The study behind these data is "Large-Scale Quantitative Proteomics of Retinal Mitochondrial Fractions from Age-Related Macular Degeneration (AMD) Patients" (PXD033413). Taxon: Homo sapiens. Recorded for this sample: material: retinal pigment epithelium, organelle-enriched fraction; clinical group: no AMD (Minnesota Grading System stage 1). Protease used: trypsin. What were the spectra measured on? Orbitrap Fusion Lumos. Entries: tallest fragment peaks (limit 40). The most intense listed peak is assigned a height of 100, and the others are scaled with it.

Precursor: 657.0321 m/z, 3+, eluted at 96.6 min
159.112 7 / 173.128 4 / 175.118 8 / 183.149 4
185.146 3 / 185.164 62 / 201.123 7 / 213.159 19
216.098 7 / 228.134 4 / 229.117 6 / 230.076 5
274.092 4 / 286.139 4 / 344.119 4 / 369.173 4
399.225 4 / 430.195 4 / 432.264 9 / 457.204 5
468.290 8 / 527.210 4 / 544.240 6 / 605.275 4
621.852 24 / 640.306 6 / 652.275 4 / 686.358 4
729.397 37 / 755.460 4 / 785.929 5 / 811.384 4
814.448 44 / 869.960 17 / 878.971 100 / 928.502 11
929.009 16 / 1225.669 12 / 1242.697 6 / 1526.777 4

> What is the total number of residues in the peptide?
17 residues.

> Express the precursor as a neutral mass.
With 1.00728 as the proton mass, (m/z − 1.00728) × 3 = 1968.074 Da.

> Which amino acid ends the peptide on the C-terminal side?
It is arginine (R).

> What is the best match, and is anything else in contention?
IVEGISQPIWLVSDTRR
Est. probability: 99%
Runners-up: nothing close

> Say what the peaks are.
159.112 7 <unassigned> / 173.128 4 <internal-IS-CO> / 175.118 8 <y1> / 183.149 4 <unassigned>
185.146 3 <unassigned> / 185.164 62 <a2> / 201.123 7 <internal-IS> / 213.159 19 <b2>
216.098 7 <internal-SQ> / 228.134 4 <unassigned> / 229.117 6 <internal-VE> / 230.076 5 <unassigned>
274.092 4 <unassigned> / 286.139 4 <internal-VEG> / 344.119 4 <unassigned> / 369.173 4 <unassigned>
399.225 4 <b4> / 430.195 4 <unassigned> / 432.264 9 <y3> / 457.204 5 <unassigned>
468.290 8 <unassigned> / 527.210 4 <unassigned> / 544.240 6 <unassigned> / 605.275 4 <unassigned>
621.852 24 <y10++> / 640.306 6 <unassigned> / 652.275 4 <unassigned> / 686.358 4 <unassigned>
729.397 37 <y12++> / 755.460 4 <unassigned> / 785.929 5 <y13++> / 811.384 4 <unassigned>
814.448 44 <y14++> / 869.960 17 <y15-H2O++> / 878.971 100 <y15++> / 928.502 11 <y16++>
929.009 16 <y16++ iso1> / 1225.669 12 <y10-NH3> / 1242.697 6 <y10> / 1526.777 4 <unassigned>

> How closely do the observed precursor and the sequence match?
The calculated value is m/z 657.0337, and the resulting error is -2.4 ppm.

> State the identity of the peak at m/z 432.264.
What appears at m/z 432.264 is y3, namely the last 3 residues (TRR), charge 1+.

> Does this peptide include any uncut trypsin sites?
1 missed, following R16.